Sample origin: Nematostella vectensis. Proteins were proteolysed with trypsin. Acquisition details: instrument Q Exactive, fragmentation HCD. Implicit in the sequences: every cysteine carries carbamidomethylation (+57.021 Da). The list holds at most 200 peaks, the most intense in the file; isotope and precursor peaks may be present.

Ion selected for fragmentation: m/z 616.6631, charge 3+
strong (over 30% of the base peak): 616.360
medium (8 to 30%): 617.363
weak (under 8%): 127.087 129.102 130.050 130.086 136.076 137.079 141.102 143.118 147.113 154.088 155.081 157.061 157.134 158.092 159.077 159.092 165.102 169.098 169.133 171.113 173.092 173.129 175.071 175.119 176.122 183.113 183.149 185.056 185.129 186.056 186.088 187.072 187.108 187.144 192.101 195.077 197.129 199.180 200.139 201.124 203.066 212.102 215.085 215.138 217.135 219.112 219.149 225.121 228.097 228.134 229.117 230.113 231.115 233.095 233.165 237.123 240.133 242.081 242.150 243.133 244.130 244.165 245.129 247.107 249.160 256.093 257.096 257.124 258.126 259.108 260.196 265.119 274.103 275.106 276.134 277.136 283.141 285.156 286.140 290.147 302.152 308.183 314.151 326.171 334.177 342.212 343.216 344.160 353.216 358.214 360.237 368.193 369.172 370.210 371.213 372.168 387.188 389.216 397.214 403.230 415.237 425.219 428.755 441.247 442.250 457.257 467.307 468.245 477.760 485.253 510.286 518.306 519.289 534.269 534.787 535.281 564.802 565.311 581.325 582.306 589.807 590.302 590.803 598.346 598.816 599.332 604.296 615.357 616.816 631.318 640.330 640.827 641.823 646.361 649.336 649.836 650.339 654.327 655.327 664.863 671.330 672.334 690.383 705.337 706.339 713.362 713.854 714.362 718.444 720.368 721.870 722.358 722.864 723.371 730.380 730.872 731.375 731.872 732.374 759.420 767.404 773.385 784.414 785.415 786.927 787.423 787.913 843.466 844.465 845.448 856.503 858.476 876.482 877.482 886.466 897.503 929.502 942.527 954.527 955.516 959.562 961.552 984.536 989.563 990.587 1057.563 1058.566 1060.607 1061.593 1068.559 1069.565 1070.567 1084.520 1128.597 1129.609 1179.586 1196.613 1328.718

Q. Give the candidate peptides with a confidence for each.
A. FQIMTVADVLDPGTGKR
Probability: 0.99

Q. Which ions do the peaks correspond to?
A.
ion	m/z
y1-NH3	158.092
y1	175.119
y1 isotope	176.122
b2-NH3	259.108
b2	276.134
b2 isotope	277.136
y6++	308.183
y3	360.237
b3-H2O	371.213
b3	389.216
y5	518.306
y11++	564.802
y13++	664.863
y7-NH3	713.362
y7-NH3 isotope	714.362
b6	720.368
y14-NH3++	721.870
y7	730.380
y15++	786.927
y8	843.466
y8 isotope	844.465
y9	942.527
y10	1057.563
y10 isotope	1058.566
y11	1128.597
y11 isotope	1129.609
y13	1328.718
Further peaks fit a co-eluting peptide: DSALYTQNGILHMLDR (3+, m/z 616.31): b2 203.066, b3 274.103, y2 290.147, b4 387.188, y3 403.230, y4 534.269, y5 671.330, y6 784.414, y7 897.503, y9 1068.559, y10 1196.613